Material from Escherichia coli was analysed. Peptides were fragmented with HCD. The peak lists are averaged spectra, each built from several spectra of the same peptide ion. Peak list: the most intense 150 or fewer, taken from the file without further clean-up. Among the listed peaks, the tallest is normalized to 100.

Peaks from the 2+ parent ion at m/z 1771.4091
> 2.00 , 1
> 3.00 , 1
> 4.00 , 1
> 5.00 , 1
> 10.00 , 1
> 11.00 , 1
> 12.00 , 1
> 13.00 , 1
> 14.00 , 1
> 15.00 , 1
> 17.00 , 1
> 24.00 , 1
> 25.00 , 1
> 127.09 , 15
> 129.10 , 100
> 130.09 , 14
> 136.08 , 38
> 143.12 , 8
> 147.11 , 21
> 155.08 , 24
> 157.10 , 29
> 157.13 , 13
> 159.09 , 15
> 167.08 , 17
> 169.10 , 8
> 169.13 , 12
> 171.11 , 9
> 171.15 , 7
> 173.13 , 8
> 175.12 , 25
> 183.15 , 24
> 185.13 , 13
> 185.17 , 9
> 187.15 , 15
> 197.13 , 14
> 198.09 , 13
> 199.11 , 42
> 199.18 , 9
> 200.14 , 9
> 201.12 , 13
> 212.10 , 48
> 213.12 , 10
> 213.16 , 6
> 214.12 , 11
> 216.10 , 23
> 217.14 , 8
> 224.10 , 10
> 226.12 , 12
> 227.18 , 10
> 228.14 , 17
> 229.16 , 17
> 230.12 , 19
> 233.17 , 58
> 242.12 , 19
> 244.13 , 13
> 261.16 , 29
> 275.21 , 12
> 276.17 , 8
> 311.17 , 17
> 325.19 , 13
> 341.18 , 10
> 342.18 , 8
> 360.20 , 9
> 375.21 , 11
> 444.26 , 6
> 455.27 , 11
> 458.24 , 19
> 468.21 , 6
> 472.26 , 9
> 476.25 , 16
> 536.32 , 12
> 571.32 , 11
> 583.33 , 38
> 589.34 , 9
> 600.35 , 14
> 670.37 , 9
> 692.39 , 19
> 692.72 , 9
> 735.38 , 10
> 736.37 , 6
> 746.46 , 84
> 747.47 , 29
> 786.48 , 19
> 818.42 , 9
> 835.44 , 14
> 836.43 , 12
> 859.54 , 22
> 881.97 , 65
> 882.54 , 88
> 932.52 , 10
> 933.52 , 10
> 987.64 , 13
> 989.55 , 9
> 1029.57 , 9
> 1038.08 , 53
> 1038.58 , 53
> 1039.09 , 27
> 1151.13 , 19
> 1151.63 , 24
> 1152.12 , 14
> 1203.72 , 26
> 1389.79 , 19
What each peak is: 147.11 y1+, 275.21 y2+, 536.32 y4+, 746.46 y6+, 859.54 y7+, 987.64 y8+, 1203.72 y10+, 1389.79 y11+, 932.52 y15++, 989.55 y16++, 1038.08 y17++, 1151.13 y19++, 261.16 b2+, 375.21 b3+, 476.25 b4+, 589.34 b5+, 129.10 y1-H2O+, 130.09 y1-NH3+, 1029.57 y17-NH3++, 458.24 b4-H2O+, 571.32 b5-H2O+, 735.38 b6-NH3+, 835.44 b7-H2O+, 836.43 b7-NH3+, 233.17 a2+, 224.10 int GPS-H2O, 242.12 int GPS, 325.19 int PLN, 472.26 int PLNF, 600.35 int PLNFK, 136.08 imm. Y, 159.09 imm. W, 736.37 b6-NH3+ 13C, 747.47 y6+ 13C, 1038.58 y17++ 13C, 1039.09 y17++ 13C2, 1151.63 y19++ 13C, 1152.12 y19++ 13C2
Peptide: FLNTLYTM(+15.99)GPSPEPNM(+15.99)TILWSEKLPLNFKK
Estimated confidence: 0.98
Not ruled out: n/a
Modified residues: oxidation on M8 and oxidation on M16; Molecular formula: C164H253N37O46S2; Backbone bonds with an ion: 16 of 29; Protein match: Formate acetyltransferase 1 (pflB, P09373); Protein positions: 357-386; Stretches of unproven order: F1-L2, Y6-S11, P12-E13, M16-L19, S21-E22, P25-L26, N27-F28